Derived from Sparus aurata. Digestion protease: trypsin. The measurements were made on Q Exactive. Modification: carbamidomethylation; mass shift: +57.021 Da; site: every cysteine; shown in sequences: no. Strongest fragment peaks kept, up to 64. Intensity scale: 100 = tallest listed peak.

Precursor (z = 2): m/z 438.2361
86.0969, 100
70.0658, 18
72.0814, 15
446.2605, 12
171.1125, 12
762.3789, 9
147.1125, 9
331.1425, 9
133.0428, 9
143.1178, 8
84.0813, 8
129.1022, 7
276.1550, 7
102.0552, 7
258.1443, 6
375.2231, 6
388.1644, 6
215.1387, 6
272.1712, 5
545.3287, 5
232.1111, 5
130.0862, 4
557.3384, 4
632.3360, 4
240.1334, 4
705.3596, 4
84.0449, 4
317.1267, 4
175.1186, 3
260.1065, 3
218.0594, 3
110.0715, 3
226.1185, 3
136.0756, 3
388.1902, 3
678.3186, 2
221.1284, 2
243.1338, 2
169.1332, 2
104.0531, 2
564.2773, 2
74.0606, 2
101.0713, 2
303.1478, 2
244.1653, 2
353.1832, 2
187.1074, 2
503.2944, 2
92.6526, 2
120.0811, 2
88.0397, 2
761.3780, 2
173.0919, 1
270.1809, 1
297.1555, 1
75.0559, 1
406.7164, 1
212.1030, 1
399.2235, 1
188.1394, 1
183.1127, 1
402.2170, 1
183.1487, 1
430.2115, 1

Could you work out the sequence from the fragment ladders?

The uncharged mass of the precursor at m/z 438.2361 (2+) is 874.458 Da.

Starting from water plus a proton (19.018), the y series reads from the C-terminus:
y1 147.1125: +128.0947 = K
y2 276.1550: +129.0425 = E
y3 375.2231: +99.0681 = V
y4 446.2605: +71.0374 = A
y5 545.3287: +99.0682 = V
y6 705.3596: +160.0309 = C(+57.02)
y7 762.3789: +57.0193 = G
Beyond the last y ion, up to the whole peptide (MH+): 113.09 = L/I

Beginning at a proton (1.007), read the b ions from the N-terminus:
b2 171.1125: +170.1052 = tentatively A + V, or G + L/I, order unknown
b3 331.1425: +160.0300 = C(+57.02)
b4 430.2115: +99.0690 = V

The matching sequence is LGCVAVEK, which has a calculated mass of 874.458 Da. The masses do not tell L from I, so that choice is not read from the ladders.

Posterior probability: 99%
Matched peaks:
imm V 72.0814
imm E-H2O 84.0449
imm K-NH3 84.0813
imm L/I 86.0969
imm E 102.0552
y_1-H2O 129.1022
y_1-NH3 130.0862
imm C(cam) 133.0428
a_2 143.1178
y_1 147.1125
b_2 171.1125
GC internal 218.0594
CV-CO internal 232.1111
y_2-H2O 258.1443
CV internal 260.1065
VAV internal 270.1809
y_2 276.1550
a_3 303.1478
GCV internal 317.1267
b_3 331.1425
y_6++ 353.1832
y_3 375.2231
GCVA internal 388.1644
VAVE internal 399.2235
a_4 402.2170
b_4 430.2115
y_4 446.2605
y_5 545.3287
y_6 705.3596
y_7 762.3789